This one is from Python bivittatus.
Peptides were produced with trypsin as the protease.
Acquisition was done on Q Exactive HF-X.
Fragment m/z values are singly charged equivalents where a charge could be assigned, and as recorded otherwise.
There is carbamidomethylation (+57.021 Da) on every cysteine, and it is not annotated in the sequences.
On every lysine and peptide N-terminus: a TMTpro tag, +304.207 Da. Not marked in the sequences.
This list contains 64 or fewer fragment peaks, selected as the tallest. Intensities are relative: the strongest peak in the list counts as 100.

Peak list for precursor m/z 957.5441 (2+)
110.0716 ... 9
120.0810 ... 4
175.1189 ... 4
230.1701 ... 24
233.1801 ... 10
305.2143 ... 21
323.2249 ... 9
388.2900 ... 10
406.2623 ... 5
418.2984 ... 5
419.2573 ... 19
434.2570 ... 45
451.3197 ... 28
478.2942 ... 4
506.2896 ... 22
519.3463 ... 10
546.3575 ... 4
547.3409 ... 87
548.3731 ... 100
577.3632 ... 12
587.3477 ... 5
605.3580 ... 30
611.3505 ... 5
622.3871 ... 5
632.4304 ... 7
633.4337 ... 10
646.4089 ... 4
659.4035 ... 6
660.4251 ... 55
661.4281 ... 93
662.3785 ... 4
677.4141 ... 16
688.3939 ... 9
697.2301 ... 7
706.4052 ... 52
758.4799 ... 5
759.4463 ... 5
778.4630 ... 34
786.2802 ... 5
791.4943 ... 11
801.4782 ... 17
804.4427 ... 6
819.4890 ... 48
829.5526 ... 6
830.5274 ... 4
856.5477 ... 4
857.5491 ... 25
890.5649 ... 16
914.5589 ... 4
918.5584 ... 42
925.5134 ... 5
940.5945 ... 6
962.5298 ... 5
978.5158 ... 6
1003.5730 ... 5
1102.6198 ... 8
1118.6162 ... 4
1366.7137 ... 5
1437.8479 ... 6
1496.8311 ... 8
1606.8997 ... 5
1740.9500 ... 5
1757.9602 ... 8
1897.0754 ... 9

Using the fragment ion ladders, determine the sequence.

At charge 2+, a precursor m/z of 957.5441 gives a neutral mass of 1913.074 Da.

y series | from C-terminus | start H2O + H+ (19.018):
y1 451.3197: +432.3019 = K(+304.21)
y2 548.3731: +97.0534 = P
y3 677.4141: +129.0410 = E
y4 778.4630: +101.0489 = T
Going from the last y ion to the whole peptide (MH+): 1135.62 = an unread stretch

Starting from a proton (1.007), the b series reads from the N-terminus:
b1 419.2573: +418.2500 = N with the terminal +304.21
b2 506.2896: +87.0323 = S
b3 605.3580: +99.0684 = V
b4 706.4052: +101.0472 = T
b5 819.4890: +113.0838 = L/I
b6 918.5584: +99.0694 = V
b ion 1366.7137: +448.1553 = an unread stretch
Remaining mass between the last b ion and MH+ - H2O: 529.36 = a gap that may be K(+304.21) + P (this step gives no order)

b 918.5584 plus y 778.4630 differs from the neutral mass plus two protons by 218.07 = a gap that may be A + M(+15.99), or M + S (this step gives no order)

Putting the steps together: NSVTLV[218.07]TEPK. This is not a full sequence. L stands for leucine or isoleucine, which have the same mass.

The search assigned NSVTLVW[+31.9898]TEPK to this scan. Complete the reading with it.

The gap of 218.07 is W[+31.9898], calculated 218.069.
Whole peptide: calculated 1913.076 Da, measured 1913.074.

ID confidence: 0.90
Fragment matches: 305.2143 (cleaved tag) | 419.2573 (b1) | 451.3197 (y1) | 478.2942 (a2) | 506.2896 (b2) | 548.3731 (y2) | 577.3632 (a3) | 587.3477 (b3-H2O) | 605.3580 (b3) | 659.4035 (y3-H2O) | 677.4141 (y3) | 688.3939 (b4-H2O) | 706.4052 (b4) | 778.4630 (y4) | 791.4943 (a5) | 801.4782 (b5-H2O) | 819.4890 (b5) | 890.5649 (a6) | 918.5584 (b6) | 978.5158 (y5-H2O) | 1118.6162 (b7-H2O) | 1366.7137 (b9)